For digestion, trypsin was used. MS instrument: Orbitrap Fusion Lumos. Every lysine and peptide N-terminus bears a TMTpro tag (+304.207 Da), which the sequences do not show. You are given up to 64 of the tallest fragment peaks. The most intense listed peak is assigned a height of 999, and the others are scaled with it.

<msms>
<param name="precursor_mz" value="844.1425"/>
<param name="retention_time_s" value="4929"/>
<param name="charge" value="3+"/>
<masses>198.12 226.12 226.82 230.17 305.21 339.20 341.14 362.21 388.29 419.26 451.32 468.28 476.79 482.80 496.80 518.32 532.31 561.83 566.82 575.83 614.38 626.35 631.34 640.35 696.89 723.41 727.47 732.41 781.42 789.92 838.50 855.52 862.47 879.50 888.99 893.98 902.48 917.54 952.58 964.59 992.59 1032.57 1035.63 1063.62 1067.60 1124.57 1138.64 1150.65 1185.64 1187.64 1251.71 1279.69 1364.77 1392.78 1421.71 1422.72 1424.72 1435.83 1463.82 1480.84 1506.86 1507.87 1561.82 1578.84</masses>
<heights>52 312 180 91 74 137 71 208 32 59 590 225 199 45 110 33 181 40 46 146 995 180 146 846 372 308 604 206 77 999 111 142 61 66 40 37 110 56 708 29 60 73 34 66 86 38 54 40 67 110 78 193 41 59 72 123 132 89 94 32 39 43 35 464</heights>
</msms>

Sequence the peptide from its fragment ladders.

The neutral mass is 2529.406 Da for the 3+ precursor at m/z 844.1425.

y series, C-terminal end first, starting from the mass of water plus a proton (19.018):
y1 451.32: +432.30 = K(+304.21)
y2 614.38: +163.06 = Y
y3 727.47: +113.09 = L/I
y4 855.52: +128.05 = Q
y5 952.58: +97.06 = P
y6 1067.60: +115.02 = D
y7 1138.64: +71.04 = A
Spacing between the final y ion and MH+: 1391.77 = a stretch of undetermined residues

Reading the b ions from the N-terminus, with a proton (1.007) as the start:
b? 723.41: +722.40 = a stretch of undetermined residues
b? 879.50: +156.09 = tentatively R, or G + V, order unknown
b? 992.59: +113.09 = L/I
b? 1063.62: +71.03 = A
b? 1150.65: +87.03 = S
b? 1279.69: +129.04 = E
b? 1392.78: +113.09 = L/I
b? 1463.82: +71.04 = A
b? 1578.84: +115.02 = D

Combined: {722.40}{156.09}LASELADPQLYK. These steps give only the mass of each gap. I and L are not distinguished.

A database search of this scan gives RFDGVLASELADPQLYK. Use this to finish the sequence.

The gap of 722.40 is [+304.2071]-RFD, calculated 722.404.
The gap of 156.09 is GV, calculated 156.090.
The whole peptide comes to 2529.409 Da, against 2529.406 measured.

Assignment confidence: 0.99
Labelled peaks:
198.12,int(PQ-CO)
226.12,int(PQ)
305.21,whole tag
339.20,int(PQL)
341.14,int(DPQ)
362.21,b3 2+
451.32,y1
468.28,y5-NH3 2+
476.79,y5 2+
496.80,b6 2+
532.31,b7 2+
566.82,b8-H2O 2+
575.83,b8 2+
614.38,y2
631.34,b9-H2O 2+
640.35,b9 2+
696.89,b10 2+
723.41,b3
727.47,y3
732.41,b11 2+
789.92,b12 2+
838.50,y4-NH3
855.52,y4
862.47,b5-NH3
879.50,b5
902.48,b14 2+
952.58,y5
964.59,a6
992.59,b6
1035.63,a7
1063.62,b7
1067.60,y6
1138.64,y7
1150.65,b8
1251.71,a9
1279.69,b9
1392.78,b10
1435.83,a11
1463.82,b11
1561.82,b12-NH3
1578.84,b12